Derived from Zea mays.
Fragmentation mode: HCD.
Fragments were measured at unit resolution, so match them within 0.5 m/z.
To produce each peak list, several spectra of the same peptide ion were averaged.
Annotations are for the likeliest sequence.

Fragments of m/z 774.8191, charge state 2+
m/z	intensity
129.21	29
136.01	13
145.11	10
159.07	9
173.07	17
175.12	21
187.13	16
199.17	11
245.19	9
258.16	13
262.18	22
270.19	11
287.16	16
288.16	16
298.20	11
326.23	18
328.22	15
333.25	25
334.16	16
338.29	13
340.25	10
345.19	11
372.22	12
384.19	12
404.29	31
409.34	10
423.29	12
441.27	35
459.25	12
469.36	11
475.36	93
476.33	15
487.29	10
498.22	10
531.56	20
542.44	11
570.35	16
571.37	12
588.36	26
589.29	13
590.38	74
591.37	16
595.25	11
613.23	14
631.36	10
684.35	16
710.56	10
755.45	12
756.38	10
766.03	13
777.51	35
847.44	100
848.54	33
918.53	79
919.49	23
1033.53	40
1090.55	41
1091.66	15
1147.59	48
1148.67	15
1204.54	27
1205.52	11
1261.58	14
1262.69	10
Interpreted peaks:
a2	145.11
immonium W	159.07
b2	173.07
y1	175.12
y2-NH3	245.19
y2	262.18
b3-H2O	270.19
b3	288.16
y3	333.25
b4	345.19
b5-H2O	384.19
y4	404.29
b6-H2O	441.27
b6	459.25
y5	475.36
y5 M+1	476.33
b7-H2O	498.22
y6	590.38
y6 M+1	591.37
b8-H2O	613.23
y14(2+) or b8	631.36
b9-H2O	684.35
precursor-H2O(2+)	766.03
y8	847.44
y8 M+1	848.54
y9	918.53
y9 M+1	919.49
y10	1033.53
y11	1090.55
y11 M+1	1091.66
y12	1147.59
y12 M+1	1148.67
y13	1204.54
y13 M+1	1205.52
y14	1261.58
y14 M+1	1262.69
Putative peptide: DGDGGGGDAAWDAAASR
Assignment confidence: secure
Modifications: none; Chemical formula: C61H89N21O27; Matched intensity: 70%; Cleavages seen: 14 of 16; Order taken from the database: D1-G2, A10-W11